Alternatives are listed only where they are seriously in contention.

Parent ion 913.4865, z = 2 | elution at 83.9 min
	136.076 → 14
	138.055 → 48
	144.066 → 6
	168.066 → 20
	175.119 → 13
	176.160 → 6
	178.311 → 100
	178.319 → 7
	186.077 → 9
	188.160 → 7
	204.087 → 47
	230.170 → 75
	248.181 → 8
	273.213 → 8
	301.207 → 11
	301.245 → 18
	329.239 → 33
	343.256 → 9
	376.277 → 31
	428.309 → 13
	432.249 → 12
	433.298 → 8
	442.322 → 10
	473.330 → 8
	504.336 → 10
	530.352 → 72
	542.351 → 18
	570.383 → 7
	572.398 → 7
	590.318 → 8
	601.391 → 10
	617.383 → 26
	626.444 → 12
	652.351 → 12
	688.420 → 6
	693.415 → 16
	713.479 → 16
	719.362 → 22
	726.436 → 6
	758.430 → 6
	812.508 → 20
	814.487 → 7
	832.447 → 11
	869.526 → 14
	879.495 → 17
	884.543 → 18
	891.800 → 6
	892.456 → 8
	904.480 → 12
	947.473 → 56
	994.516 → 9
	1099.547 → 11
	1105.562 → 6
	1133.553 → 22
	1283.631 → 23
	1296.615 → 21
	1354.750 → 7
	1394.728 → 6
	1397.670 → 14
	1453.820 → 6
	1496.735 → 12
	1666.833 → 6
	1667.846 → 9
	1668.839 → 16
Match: (+229.16)-AMGTEIDWYPGK(+229.16)
Assignment confidence: very high
Formula: C78[13C]8H130N16[15N]2O23S
Matched intensity: 39%
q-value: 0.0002
Observed mass: 1824.958 Da
Fragment annotation: 136.076 (imm(Y)), 230.170 (cleaved tag), 273.213 (a1), 301.207 (b1), 376.277 (y1), 432.249 (b2), 433.298 (y2), 530.352 (y3), 590.318 (b4), 693.415 (y4), 719.362 (b5), 832.447 (b6), 879.495 (y5), 904.480 (prec-18^2), 947.473 (b7), 994.516 (y6), 1105.562 (a8), 1133.553 (b8), 1296.615 (b9), 1394.728 (y10)

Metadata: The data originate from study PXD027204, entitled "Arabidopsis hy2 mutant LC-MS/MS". The sample under study is from Arabidopsis thaliana. Recorded for this sample: strain: Col-4; material: seedlings; genotype: wild type; medium: half-strength Murashige and Skoog, 1% sucrose, agar; fraction: 5. Digestion protease: trypsin. Spectra from Orbitrap Fusion Lumos, fragmentation method HCD.